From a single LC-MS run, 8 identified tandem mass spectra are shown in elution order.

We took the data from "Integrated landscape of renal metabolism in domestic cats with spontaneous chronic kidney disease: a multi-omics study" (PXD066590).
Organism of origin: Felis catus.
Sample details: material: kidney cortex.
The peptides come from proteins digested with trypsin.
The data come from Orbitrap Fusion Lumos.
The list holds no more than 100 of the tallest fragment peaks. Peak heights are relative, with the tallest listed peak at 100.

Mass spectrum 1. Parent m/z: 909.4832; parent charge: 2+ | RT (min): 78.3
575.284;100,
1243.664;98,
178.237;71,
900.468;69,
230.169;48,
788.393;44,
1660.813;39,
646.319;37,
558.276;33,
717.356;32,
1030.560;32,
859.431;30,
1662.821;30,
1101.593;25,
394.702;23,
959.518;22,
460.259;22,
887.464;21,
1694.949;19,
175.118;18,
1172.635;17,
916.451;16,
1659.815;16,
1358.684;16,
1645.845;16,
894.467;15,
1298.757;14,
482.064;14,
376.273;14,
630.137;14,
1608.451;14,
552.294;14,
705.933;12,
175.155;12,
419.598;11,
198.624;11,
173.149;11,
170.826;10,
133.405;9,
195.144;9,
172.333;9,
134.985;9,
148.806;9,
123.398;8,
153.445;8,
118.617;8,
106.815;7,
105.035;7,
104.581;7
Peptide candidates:
- (tmt)-TEDAAAAGQASSLLAGR, probability 0.99
Mods: a TMT 6/10/11-plex tag on the N-terminus
Chemical formula: C72[13C]4H129N22[15N]O28
Theoretical neutral mass: 1816.9482 Da
Error: +2.0 ppm
Organism: Felis catus
Observed mass: 1816.952 Da
Peaks accounted for: y1 +R (175.118) | y10 (959.518) | y11 +A (1030.560) | y12 +A (1101.593) | y13 +A (1172.635) | y14 +A (1243.664) | y15 +D (1358.684) | b2 +(tmt)-TE (460.259) | b3 +D (575.284) | b4 +A (646.319) | b5 +A (717.356) | b6 +A (788.393) | b7 +A (859.431) | b8 +G (916.451) | parent-H2O^2 (900.468) | intact tag (230.169)

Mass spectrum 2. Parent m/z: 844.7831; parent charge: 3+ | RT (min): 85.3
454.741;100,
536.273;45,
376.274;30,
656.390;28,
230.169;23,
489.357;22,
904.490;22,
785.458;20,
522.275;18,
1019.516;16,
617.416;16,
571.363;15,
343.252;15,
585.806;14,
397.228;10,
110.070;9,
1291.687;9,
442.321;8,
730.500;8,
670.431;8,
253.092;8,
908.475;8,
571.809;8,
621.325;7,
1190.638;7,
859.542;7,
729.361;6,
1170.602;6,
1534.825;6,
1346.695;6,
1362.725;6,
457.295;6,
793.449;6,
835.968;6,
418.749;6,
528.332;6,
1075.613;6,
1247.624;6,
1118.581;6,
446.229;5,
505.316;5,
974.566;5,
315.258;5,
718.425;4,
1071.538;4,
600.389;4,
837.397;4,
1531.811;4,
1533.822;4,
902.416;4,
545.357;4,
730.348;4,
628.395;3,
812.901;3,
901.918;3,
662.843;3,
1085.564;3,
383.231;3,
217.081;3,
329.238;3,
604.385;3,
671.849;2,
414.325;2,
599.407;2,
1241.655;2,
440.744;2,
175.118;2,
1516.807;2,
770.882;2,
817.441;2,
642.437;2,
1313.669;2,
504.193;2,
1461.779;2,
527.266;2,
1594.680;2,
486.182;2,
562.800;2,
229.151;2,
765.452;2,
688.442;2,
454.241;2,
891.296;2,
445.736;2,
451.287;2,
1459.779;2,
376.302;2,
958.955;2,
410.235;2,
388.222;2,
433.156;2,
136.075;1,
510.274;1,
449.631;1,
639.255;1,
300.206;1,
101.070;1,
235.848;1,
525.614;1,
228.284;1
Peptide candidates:
- (tmt)-VQAQHDYVATDTDELQLK(tmt), probability 0.99
Mods: a TMT 6/10/11-plex tag on the N-terminus and a TMT 6/10/11-plex tag on K18
Chemical formula: C105[13C]8H180N26[15N]2O37
Theoretical neutral mass: 2531.3273 Da
Error: +0.1 ppm
Organism: Felis catus
Observed mass: 2531.327 Da
Peaks accounted for: y1 +K(tmt) (376.274) | y2 +L (489.357) | y3 +Q (617.416) | y4 +L (730.500) | y5 +E (859.542) | y6 +D (974.566) | y7 +T (1075.613) | y8 +D (1190.638) | y9 +T (1291.687) | y10 +A (1362.725) | b1 +(tmt)-V (329.238) | b2 +Q (457.295) | b3 +A (528.332) | b4 +Q (656.390) | b5 +H (793.449) | b5^2 (397.228) | b6 +D (908.475) | b6^2 (454.741) | b7 +Y (1071.538) | b7^2 (536.273) | b8 +V (1170.602) | b8^2 (585.806) | b9^2 +A (621.325) | b10^2 +T (671.849) | b11^2 +D (729.361) | b13^2 +TD (837.397) | b14^2 +E (901.918) | y3-H2O (599.407) | y3-NH3 (600.389) | b5-H2O^2 (388.222) | b6-H2O^2 (445.736) | b6-NH3^2 (446.229) | b7-H2O^2 (527.266) | b10-H2O^2 (662.843) | b12-H2O^2 (770.882) | a4 (628.395) | a5 (765.452) | int(TD) (217.081) | int(HD) (253.092) | int(TDTD) (433.156) | Imm-Q (101.070) | Imm-H (110.070) | Imm-Y (136.075) | intact tag (230.169) | b14^2 iso1 (902.416)

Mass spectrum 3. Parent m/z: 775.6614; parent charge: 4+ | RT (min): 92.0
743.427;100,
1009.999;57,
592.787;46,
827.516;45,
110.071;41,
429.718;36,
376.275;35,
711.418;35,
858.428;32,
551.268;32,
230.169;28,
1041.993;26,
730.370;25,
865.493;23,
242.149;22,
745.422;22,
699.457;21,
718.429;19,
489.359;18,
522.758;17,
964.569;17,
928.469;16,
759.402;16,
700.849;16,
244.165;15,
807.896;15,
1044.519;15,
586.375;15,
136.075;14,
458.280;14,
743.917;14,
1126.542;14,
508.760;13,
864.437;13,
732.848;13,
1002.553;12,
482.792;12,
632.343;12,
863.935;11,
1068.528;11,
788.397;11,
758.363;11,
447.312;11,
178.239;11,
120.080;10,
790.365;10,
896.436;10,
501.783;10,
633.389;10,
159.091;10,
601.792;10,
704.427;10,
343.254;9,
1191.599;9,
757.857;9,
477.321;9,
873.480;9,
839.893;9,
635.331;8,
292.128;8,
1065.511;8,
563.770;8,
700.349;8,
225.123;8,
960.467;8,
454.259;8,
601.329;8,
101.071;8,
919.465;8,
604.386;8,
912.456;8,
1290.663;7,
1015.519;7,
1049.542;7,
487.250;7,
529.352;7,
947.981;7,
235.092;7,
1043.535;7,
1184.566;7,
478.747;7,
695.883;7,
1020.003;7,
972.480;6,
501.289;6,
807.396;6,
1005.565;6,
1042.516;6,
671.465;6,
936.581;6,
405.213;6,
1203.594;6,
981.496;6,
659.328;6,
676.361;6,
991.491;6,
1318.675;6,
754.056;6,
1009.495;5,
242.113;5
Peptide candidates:
- (tmt)-LVSGLQHPGSAGGVYESTQHFNDIK(tmt), probability 0.99
Mods: a TMT 6/10/11-plex tag on the N-terminus and a TMT 6/10/11-plex tag on K25
Chemical formula: C132[13C]8H217N35[15N]2O42
Theoretical neutral mass: 3098.6191 Da
Error: -0.8 ppm
Organism: Felis catus
Observed mass: 3098.616 Da
Peaks accounted for: y1 +K(tmt) (376.275) | y2 +I (489.359) | y3 +D (604.386) | y4 +N (718.429) | y5 +F (865.493) | y6 +H (1002.553) | y6^2 (501.783) | y14^2 (912.456) | y15^2 +A (947.981) | y16^2 +S (991.491) | y17^2 +G (1020.003) | y18^2 +P (1068.528) | b1 +(tmt)-L (343.254) | b3 +VS (529.352) | b4 +G (586.375) | b5 +L (699.457) | b6 +Q (827.516) | b7 +H (964.569) | b7^2 (482.792) | b13^2 (695.883) | b14^2 +V (745.422) | b19^2 (1049.542) | b21^2 +HF (1191.599) | a5 (671.465) | a7 (936.581) | int(PGS) (242.113) | Imm-Q (101.071) | Imm-H (110.071) | Imm-F (120.080) | Imm-Y (136.075) | intact tag (230.169)

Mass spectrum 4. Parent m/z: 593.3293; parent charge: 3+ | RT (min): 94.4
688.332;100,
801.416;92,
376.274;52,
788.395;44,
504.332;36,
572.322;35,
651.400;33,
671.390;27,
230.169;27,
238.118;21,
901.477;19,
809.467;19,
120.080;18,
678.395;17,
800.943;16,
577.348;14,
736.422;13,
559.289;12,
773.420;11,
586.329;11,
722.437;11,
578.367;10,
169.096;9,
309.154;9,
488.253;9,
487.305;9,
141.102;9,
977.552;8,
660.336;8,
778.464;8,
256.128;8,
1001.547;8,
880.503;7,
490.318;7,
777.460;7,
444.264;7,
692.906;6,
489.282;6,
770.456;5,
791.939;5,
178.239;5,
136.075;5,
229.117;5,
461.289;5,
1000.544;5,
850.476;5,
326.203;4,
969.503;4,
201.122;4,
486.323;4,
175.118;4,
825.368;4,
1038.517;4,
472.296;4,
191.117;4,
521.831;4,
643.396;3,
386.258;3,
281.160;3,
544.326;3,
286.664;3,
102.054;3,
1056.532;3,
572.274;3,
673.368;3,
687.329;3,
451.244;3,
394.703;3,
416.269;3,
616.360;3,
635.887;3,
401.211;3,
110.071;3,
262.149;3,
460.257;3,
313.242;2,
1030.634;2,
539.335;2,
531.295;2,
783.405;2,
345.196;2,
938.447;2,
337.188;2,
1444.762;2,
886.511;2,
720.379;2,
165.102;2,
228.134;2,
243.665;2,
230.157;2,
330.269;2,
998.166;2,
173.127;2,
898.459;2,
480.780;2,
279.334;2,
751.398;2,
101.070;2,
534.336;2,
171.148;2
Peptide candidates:
- (tmt)-EEAEIPASAFQK(tmt), probability 0.99
Mods: a TMT 6/10/11-plex tag on the N-terminus and a TMT 6/10/11-plex tag on K12
Chemical formula: C74[13C]8H130N16[15N]2O25
Theoretical neutral mass: 1776.9664 Da
Error: -0.2 ppm
Organism: Felis catus
Observed mass: 1776.966 Da
Peaks accounted for: y1 +K(tmt) (376.274) | y2 +Q (504.332) | y3 +F (651.400) | y3^2 (326.203) | y4 +A (722.437) | y5 +S (809.467) | y6 +A (880.503) | y7 +P (977.552) | y7^2 (489.282) | b2 +(tmt)-EE (488.253) | b3 +A (559.289) | b4 +E (688.332) | b5 +I (801.416) | b6 +P (898.459) | b7 +A (969.503) | b8 +S (1056.532) | y2-H2O (486.323) | y2-NH3 (487.305) | b5-H2O (783.405) | b8-H2O (1038.517) | a2 (460.257) | a3 (531.295) | a4 (660.336) | a5 (773.420) | int(PA-CO) (141.102) | int(PA) (169.096) | int(PAS-H2O) (238.118) | int(PAS) (256.128) | Imm-Q (101.070) | Imm-E (102.054) | Imm-F (120.080) | intact tag (230.169)
Probably co-isolated: (tmt)-SGGELDIVVTSNK(tmt) [z=3] - y2 (490.318) | y3 (577.348) | b5 (673.368) | y4 (678.395) | y5 (777.460) | b6 (788.395) | b7 (901.477) | b8 (1000.544)

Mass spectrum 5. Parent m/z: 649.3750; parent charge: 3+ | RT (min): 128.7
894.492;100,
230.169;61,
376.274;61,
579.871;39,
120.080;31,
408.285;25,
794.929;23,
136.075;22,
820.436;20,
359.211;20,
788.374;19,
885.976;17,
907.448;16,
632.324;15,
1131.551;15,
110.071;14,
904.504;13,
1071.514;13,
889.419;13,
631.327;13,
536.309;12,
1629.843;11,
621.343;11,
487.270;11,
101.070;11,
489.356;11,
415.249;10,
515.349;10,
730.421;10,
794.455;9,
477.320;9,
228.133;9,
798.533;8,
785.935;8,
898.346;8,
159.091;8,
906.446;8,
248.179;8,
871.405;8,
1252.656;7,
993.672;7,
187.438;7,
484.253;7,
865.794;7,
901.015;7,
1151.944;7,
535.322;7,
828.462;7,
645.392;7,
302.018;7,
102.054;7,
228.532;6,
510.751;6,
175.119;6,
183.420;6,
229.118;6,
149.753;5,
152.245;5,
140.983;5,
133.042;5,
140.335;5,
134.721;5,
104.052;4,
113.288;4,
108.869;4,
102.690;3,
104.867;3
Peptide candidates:
- (tmt)-EQWDTIEGLIRK(tmt), probability 0.99
Mods: a TMT 6/10/11-plex tag on the N-terminus and a TMT 6/10/11-plex tag on K12
Chemical formula: C82[13C]8H146N20[15N]2O25
Theoretical neutral mass: 1945.1039 Da
Error: -0.4 ppm
Organism: Felis catus
Observed mass: 1945.103 Da
Peaks accounted for: y1 +K(tmt) (376.274) | y5^2 (408.285) | y8^2 +TIE (579.871) | y10^2 +WD (730.421) | y11^2 +Q (794.455) | b1 +(tmt)-E (359.211) | b2 +Q (487.270) | b4 +WD (788.374) | b5 +T (889.419) | b7 +IE (1131.551) | y2-NH3 (515.349) | y5-NH3 (798.533) | b5-H2O (871.405) | Imm-Q (101.070) | Imm-E (102.054) | Imm-W (159.091) | intact tag (230.169)

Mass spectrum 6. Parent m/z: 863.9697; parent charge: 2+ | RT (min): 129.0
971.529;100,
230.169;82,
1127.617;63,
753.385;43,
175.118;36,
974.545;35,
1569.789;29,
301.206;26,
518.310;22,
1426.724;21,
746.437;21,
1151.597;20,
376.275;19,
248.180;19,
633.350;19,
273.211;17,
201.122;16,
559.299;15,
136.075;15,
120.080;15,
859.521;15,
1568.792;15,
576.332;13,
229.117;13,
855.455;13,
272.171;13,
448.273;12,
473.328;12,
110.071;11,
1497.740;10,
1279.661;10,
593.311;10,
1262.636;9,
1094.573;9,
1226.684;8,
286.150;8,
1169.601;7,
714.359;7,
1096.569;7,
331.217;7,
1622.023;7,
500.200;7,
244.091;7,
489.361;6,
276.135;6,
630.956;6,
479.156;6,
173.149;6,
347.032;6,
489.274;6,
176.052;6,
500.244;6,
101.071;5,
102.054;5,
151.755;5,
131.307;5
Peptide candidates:
- (tmt)-AFQGLLDTYSVQR, probability 0.99
Mods: a TMT 6/10/11-plex tag on the N-terminus
Chemical formula: C75[13C]4H124N19[15N]O23
Theoretical neutral mass: 1725.9253 Da
Error: -0.2 ppm
Organism: Felis catus
Observed mass: 1725.925 Da
Peaks accounted for: y1 +R (175.118) | y4 +SVQ (489.274) | y6 +TY (753.385) | y9 +LLD (1094.573) | y10 +G (1151.597) | y11 +Q (1279.661) | y12 +F (1426.724) | b1 +(tmt)-A (301.206) | b2 +F (448.273) | b3 +Q (576.332) | b4 +G (633.350) | b5 +L (746.437) | b6 +L (859.521) | b7 +D (974.545) | y2-NH3 (286.150) | y11-NH3 (1262.636) | b3-NH3 (559.299) | a1 (273.211) | parent-NH3^2 (855.455) | int(LD-CO) (201.122) | int(LD) (229.117) | int(FQ) (276.135) | Imm-Q (101.071) | Imm-F (120.080) | Imm-Y (136.075) | intact tag (230.169)

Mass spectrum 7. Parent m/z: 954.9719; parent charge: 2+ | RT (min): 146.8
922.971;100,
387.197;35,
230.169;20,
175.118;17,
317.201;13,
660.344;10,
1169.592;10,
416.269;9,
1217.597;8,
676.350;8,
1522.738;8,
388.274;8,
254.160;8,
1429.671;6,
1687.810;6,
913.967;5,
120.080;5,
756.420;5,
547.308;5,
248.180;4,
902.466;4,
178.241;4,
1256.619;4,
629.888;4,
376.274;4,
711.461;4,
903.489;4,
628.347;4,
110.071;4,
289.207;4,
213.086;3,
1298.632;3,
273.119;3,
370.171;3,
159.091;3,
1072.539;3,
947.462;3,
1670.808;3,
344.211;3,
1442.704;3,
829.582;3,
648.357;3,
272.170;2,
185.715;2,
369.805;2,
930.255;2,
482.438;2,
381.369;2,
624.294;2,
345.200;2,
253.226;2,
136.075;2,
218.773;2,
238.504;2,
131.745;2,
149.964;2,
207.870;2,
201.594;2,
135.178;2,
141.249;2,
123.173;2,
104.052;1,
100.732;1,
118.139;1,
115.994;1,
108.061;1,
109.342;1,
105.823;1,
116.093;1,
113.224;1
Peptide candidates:
- (tmt)-SVMEPM(ox)SLEAWLDR, probability 0.98
Mods: a TMT 6/10/11-plex tag on the N-terminus and oxidation on M6
Chemical formula: C80[13C]4H134N19[15N]O26S2
Theoretical neutral mass: 1907.9324 Da
Error: -1.7 ppm
Organism: Felis catus
Observed mass: 1907.929 Da
Peaks accounted for: y1 +R (175.118) | y5 (660.344) | y7 +LE (902.466) | b1 +(tmt)-S (317.201) | b2 +V (416.269) | b3 +M (547.308) | b4 +E (676.350) | y2-NH3 (273.119) | y9-CH4SO (1072.539) | y10-CH4SO (1169.592) | y11-CH4SO (1298.632) | y12-CH4SO (1429.671) | b11-CH4SO (1442.704) | a1 (289.207) | a2 (388.274) | a4 (648.357) | parent-CH4SO^2 (922.971) | Imm-M (104.052) | Imm-W (159.091) | intact tag (230.169)

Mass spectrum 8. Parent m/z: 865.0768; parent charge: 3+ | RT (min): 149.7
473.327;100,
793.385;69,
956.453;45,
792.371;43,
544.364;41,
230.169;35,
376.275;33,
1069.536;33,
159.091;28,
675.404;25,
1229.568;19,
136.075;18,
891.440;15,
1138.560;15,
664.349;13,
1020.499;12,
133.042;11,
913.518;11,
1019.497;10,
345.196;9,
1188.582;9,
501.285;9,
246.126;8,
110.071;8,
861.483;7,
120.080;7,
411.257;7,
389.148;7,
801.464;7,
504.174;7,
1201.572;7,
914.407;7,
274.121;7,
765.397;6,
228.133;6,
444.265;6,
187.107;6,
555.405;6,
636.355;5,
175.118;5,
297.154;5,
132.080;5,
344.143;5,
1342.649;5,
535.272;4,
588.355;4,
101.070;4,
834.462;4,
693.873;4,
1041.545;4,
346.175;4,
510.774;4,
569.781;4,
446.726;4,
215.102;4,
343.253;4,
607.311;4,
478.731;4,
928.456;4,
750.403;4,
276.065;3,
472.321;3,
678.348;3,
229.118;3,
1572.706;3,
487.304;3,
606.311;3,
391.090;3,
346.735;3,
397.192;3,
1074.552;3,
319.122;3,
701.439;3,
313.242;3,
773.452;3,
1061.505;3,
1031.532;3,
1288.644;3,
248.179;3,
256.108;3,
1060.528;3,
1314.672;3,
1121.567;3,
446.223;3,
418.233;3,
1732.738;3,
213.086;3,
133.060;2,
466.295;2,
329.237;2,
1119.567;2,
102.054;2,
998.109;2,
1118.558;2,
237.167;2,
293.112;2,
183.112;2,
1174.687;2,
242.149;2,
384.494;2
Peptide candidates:
- (tmt)-DVGYEYLC(cam)IDDC(cam)WMAPK(tmt), probability 0.99
Mods: a TMT 6/10/11-plex tag on the N-terminus, carbamidomethylation on C8, carbamidomethylation on C12 and a TMT 6/10/11-plex tag on K17
Chemical formula: C110[13C]8H175N23[15N]2O34S3
Theoretical neutral mass: 2592.2104 Da
Error: -0.7 ppm
Organism: Felis catus
Observed mass: 2592.209 Da
Peaks accounted for: y1 +K(tmt) (376.275) | y2 +P (473.327) | y2^2 (237.167) | y3 +A (544.364) | y4 +M (675.404) | y5 +W (861.483) | b1 +(tmt)-D (345.196) | b2 +V (444.265) | b3 +G (501.285) | b4 +Y (664.349) | b5 +E (793.385) | b6 +Y (956.453) | b7 +L (1069.536) | b8 +C(cam) (1229.568) | b9 +I (1342.649) | b11 +DD (1572.706) | b12 +C(cam) (1732.738) | a4 (636.355) | a5 (765.397) | a6 (928.456) | a7 (1041.545) | a8 (1201.572) | int(ID) (229.118) | int(LC(cam)-CO) (246.126) | int(LC(cam)) (274.121) | int(DC(cam)) (276.065) | int(YE) (293.112) | int(IDD) (344.143) | int(C(cam)ID) (389.148) | int(DDC(cam)) (391.090) | int(C(cam)IDD) (504.174) | Imm-E (102.054) | Imm-C(cam) (133.042) | Imm-Y (136.075) | Imm-W (159.091) | intact tag (230.169)